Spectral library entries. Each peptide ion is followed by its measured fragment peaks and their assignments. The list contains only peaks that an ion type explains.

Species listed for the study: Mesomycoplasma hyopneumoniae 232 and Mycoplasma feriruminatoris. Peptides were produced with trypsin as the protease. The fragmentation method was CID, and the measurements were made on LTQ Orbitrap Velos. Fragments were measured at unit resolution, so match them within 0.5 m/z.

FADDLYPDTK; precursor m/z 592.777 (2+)
191.1   100 = a2
219.1   134 = b2
248.1   172 = y2
334.2   111 = b3
363.3   43 = y3
431.2   41 = b4-H2O
442.4   40 = y4-H2O
449.2   166 = b4
450.2   43 = b4+i
460.3   999 = y4
461.2   184 = y4+i
534.3   104 = a5
544.3   95 = b5-H2O
562.3   316 = b5
563.3   85 = b5+i
605.3   97 = y5-H2O
623.3   874 = y5
624.4   180 = y5+i
697.4   60 = a6
707.4   115 = b6-H2O
725.4   393 = b6
726.4   139 = b6+i
736.4   247 = y6
737.4   108 = y6+i
851.5   191 = y7
852.5   66 = y7+i
937.5   76 = b8
938.5   49 = b8+i
948.6   33 = y8-H2O
966.5   616 = y8
967.6   322 = y8+i
1037.5   94 = y9
1038.6   60 = y9+i
Certainty: 0.99

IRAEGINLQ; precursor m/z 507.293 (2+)
147.0   97 = y1
260.1   160 = y2
270.2   68 = b2
374.1   179 = y3
434.3   249 = b8²⁺
470.2   168 = b4
640.4   629 = b6
744.4   93 = y7
754.4   540 = b7
755.4   67 = b7+i
849.6   65 = b8-H2O
867.5   999 = b8
868.5   88 = b8+i
Certainty: 0.99

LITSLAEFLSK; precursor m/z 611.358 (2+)
199.1   117 = a2
227.1   148 = b2
234.2   52 = y2
328.2   64 = b3
397.2   106 = b4-H2O
415.2   50 = b4
489.3   123 = y9-H2O²⁺
494.3   150 = y4
498.3   84 = y9²⁺
510.3   146 = b5-H2O
528.3   132 = b5
545.9   162 = y10-H2O²⁺
581.5   73 = b6-H2O
582.3   35 = b6-H2O+i
623.3   191 = y5
624.4   34 = y5+i
694.4   827 = y6
695.4   173 = y6+i
728.4   37 = b7
807.5   192 = y7
808.6   61 = y7+i
875.5   34 = b8
894.5   193 = y8
895.5   62 = y8+i
970.6   46 = b9-H2O
977.6   37 = y9-H2O
988.5   47 = b9
995.6   999 = y9
996.6   353 = y9+i
Certainty: 0.99